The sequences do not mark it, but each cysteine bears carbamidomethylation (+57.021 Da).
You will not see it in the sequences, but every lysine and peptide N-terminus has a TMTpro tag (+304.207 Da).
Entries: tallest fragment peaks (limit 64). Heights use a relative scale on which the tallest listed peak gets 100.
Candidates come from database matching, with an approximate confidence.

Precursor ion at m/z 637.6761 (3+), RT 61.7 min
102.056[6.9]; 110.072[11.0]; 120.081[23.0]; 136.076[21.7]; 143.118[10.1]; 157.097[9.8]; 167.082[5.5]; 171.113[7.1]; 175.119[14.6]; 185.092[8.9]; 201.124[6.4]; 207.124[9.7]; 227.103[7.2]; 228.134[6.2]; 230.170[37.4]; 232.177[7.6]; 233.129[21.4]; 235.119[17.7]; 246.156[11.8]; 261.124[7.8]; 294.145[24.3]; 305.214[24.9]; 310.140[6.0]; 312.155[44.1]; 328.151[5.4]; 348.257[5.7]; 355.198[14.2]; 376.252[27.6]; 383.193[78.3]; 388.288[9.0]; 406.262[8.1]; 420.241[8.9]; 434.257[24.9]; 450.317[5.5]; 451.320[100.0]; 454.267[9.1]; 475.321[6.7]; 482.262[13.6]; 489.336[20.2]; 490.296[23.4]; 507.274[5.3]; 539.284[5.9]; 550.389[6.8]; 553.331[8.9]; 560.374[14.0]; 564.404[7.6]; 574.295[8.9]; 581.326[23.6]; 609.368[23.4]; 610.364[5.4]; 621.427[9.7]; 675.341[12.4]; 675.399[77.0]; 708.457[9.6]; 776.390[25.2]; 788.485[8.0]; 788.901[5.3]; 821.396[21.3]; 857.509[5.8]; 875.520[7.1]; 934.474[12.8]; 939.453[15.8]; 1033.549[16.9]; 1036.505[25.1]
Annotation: 175.119 -> y1, 246.156 -> y2, 574.295 -> y5, 675.341 -> y6, 776.390 -> y7, 939.453 -> y8, 1036.505 -> y9, 376.252 -> b1, 489.336 -> b2, 560.374 -> b3, 675.399 -> b4, 788.485 -> b5, 875.520 -> b6, 857.509 -> b6-H2O, 348.257 -> a1, 102.056 -> immonium E, 136.076 -> immonium Y, 305.214 -> cleaved tag
Matches:
  ALADISPYTTAQEAR, 99%
Chemical formula: C77[13C]7H136N20[15N]2O28
Theoretical neutral mass: 1910.0070 Da
Error: -0.3 ppm
Backbone bonds with an ion: 12 of 14
Measured neutral mass: 1910.006 Da

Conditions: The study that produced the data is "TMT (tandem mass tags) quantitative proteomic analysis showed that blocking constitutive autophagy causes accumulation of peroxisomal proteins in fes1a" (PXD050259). Organism of origin: Arabidopsis thaliana. Experimental condition: material: seedlings; medium: MS solid medium. Digest: trypsin. Precursors were fragmented using HCD; instrument: Q Exactive HF.